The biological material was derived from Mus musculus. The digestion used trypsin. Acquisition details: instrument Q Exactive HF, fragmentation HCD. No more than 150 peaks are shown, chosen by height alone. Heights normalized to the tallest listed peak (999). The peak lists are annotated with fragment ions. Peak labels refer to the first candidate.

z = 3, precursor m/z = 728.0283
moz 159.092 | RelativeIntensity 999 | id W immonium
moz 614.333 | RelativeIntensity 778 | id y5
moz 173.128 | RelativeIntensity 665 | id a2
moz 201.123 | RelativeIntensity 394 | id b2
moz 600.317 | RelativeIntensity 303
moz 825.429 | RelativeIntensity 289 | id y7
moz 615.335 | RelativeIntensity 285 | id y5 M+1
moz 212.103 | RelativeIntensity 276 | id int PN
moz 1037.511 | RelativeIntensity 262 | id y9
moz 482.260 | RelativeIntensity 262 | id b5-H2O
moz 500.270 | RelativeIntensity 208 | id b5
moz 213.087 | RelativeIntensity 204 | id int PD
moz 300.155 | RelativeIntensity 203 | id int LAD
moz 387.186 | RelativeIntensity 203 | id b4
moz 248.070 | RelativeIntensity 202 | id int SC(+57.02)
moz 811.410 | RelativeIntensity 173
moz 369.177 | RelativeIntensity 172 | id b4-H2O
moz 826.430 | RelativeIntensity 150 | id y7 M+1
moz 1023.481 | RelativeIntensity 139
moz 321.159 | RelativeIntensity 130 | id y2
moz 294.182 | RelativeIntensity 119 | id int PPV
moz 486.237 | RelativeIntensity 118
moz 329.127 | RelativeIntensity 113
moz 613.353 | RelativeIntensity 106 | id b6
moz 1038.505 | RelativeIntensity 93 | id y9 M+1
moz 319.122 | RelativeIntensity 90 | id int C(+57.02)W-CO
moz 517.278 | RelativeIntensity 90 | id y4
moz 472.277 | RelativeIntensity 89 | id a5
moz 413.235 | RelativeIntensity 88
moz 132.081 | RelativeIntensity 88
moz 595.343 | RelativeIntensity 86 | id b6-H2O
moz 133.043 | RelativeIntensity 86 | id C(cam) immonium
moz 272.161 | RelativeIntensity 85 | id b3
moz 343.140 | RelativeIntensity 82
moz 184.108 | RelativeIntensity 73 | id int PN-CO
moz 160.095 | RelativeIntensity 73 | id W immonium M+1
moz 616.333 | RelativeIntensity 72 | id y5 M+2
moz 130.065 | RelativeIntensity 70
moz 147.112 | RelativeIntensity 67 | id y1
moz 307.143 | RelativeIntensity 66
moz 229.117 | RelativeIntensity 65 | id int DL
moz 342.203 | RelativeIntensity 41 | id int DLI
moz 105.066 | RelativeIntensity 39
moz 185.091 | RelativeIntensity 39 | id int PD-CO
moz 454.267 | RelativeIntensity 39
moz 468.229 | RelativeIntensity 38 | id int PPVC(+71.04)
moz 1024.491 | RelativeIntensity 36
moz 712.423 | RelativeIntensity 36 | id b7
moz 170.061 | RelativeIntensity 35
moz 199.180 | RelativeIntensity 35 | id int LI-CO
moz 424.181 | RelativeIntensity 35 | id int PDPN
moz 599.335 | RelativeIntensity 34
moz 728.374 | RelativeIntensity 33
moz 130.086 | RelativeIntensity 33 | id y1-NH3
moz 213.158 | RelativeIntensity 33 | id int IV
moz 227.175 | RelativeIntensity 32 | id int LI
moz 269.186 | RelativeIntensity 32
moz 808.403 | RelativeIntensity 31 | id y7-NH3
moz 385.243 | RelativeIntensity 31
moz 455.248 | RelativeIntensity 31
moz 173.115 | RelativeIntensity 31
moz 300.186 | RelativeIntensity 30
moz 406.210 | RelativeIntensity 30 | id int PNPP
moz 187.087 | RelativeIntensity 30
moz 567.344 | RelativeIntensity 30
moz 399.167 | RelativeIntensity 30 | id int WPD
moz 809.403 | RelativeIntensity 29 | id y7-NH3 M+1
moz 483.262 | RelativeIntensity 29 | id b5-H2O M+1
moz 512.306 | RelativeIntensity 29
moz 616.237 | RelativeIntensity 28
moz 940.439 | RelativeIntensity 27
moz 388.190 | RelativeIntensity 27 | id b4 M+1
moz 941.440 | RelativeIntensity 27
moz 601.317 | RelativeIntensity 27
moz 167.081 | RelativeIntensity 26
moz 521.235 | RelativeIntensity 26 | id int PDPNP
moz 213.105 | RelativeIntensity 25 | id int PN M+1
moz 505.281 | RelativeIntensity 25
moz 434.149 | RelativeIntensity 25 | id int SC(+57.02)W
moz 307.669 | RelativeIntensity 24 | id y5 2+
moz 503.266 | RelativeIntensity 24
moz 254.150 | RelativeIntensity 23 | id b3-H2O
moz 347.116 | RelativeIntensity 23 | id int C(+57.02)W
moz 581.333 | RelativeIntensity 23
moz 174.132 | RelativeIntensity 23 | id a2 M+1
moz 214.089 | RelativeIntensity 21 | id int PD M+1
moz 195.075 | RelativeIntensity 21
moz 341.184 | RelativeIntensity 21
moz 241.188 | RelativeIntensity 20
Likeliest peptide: SLADLIVSC(+57.02)WPDPNPPVC(+71.04)K [90%]
Molecular formula: C97H152N24O29S2; Intensity explained: 79%; Bond coverage: 12 of 18; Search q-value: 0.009; Organism: Mus musculus; Neutral mass: 2181.063 Da; Stretches of unproven order: S1-L2, S8-W10, P11-D12, P13-N14, P16-V17